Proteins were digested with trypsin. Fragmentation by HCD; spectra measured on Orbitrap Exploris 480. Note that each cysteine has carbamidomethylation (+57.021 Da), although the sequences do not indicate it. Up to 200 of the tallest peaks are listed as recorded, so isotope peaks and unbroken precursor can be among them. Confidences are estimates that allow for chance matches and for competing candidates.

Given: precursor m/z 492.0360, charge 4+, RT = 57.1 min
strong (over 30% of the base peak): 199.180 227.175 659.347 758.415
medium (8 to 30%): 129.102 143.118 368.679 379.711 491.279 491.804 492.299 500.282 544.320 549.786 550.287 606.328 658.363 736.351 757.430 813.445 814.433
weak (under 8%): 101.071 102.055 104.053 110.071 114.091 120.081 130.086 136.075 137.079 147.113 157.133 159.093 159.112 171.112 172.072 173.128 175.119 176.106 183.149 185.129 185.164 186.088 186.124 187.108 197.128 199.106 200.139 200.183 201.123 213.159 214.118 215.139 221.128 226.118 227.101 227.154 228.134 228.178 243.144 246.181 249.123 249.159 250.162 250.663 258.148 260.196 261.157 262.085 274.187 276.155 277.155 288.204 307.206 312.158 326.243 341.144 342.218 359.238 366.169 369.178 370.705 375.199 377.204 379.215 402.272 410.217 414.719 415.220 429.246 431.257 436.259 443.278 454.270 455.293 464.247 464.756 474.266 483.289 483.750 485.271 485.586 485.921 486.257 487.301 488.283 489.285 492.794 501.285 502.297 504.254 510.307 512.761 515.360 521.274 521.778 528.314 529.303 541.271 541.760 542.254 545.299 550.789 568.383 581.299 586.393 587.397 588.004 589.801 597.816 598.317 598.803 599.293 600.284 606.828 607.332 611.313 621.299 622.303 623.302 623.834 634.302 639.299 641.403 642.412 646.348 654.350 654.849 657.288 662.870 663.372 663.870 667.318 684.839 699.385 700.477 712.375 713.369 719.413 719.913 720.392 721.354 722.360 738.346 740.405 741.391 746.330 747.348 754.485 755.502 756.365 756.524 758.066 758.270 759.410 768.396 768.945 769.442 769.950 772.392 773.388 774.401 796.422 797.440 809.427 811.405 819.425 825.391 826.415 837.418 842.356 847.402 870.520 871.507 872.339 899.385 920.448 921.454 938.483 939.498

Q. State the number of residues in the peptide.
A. A total of 18 residues.

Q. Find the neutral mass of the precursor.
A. 1964.115 Da [(m/z − 1.00728) × 4].

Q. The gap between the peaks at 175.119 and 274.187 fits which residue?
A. The observed gap, 99.068, agrees with the residue mass of valine (V), 99.068.

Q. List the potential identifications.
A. SVNKVILIGNVGRDPEVR (very high, 99%)

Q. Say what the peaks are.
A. y1 at 175.119, y2 at 274.187, y4 at 500.282, y7++ at 414.719, y9++ at 521.274, y10++ at 549.786, y11++ at 606.328, y12++ at 662.870, y13++ at 719.413, y14++ at 768.945, b2 at 187.108, b4 at 429.246, b5 at 528.314, b6 at 641.403, b7 at 754.485, y6-H2O++ at 377.204, y7-NH3 at 811.405, y9-NH3++ at 512.761, y10-NH3++ at 541.271, y11-NH3++ at 597.816, y12-NH3++ at 654.350, b5-H2O at 510.307, a2 at 159.112, Imm-E at 102.055, y7++ 13C at 415.220, y4 13C at 501.285, y9++ 13C at 521.778, y10++ 13C at 550.287, y10++ 13C2 at 550.789, y11++ 13C at 606.828, y11++ 13C2 at 607.332, b6 13C at 642.412, y12-NH3++ 13C at 654.849, y12++ 13C at 663.372, y12++ 13C2 at 663.870, y13++ 13C at 719.913, y14++ 13C at 769.442, y14++ 13C2 at 769.950

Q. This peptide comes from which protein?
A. Single-stranded DNA-binding protein (ssb, A0A415A0G3, Bacteroides intestinalis), residues 2 to 19.

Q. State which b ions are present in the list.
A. b2, b4, b5, b6 and b7.